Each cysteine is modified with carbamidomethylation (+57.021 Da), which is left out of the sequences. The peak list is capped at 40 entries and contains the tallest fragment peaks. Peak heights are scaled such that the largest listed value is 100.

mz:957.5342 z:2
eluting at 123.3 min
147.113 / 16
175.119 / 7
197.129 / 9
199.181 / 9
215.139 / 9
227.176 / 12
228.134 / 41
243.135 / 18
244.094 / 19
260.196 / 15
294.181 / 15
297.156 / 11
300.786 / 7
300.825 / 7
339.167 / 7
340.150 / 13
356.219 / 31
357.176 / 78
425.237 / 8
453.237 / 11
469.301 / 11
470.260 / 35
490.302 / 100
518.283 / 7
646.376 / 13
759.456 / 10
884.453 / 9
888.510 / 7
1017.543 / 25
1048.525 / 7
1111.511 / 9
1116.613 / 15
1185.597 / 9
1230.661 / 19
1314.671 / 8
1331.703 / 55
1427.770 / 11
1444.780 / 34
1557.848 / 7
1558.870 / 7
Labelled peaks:
y1	147.11
y2	260.20
y4	518.28
y5	646.38
y6	759.46
y7	888.51
y8	1017.54
y9	1116.61
y10	1230.66
y11	1331.70
y12	1444.78
b2	228.13
b3	357.18
b4	470.26
y11-NH3	1314.67
y12-NH3	1427.77
b3-H2O	339.17
b3-NH3	340.15
b4-NH3	453.24
int. LT-H2O	197.13
int. LL-CO	199.18
int. LT	215.14
int. LL	227.18
int. EL	243.14
int. NE	244.09
int. ELL	356.22
Candidates, best first:
1) LNELLTNVEELKEEIK (very likely, 90%)
Intensity explained: 71%; Bond coverage: 13 of 15; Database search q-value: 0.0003; Source protein: Regulator of microtubule dynamics protein 2 (Rmdn2, Q498D5); Neutral mass: 1913.054 Da; Order not fixed by the main ion series: L1-N2

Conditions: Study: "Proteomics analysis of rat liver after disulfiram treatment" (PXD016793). Organism: Rattus norvegicus. Liver homogenized in sodium deoxycholate buffer, reduced/alkylated (TCEP, chloroacetamide), trypsin digested, SDB-RPS StageTip cleanup; nanoLC C18 120 min gradient, Q Exactive HF-X DDA top20 HCD positive mode; MaxQuant LFQ. Sample details: strain: Sprague-Dawley; material: liver; treatment: none (standard diet alone); dose: 0 mg/kg body weight; medium: standard diet; time: 12 weeks. Proteins were subjected to digestion with trypsin. The fragments were produced by HCD.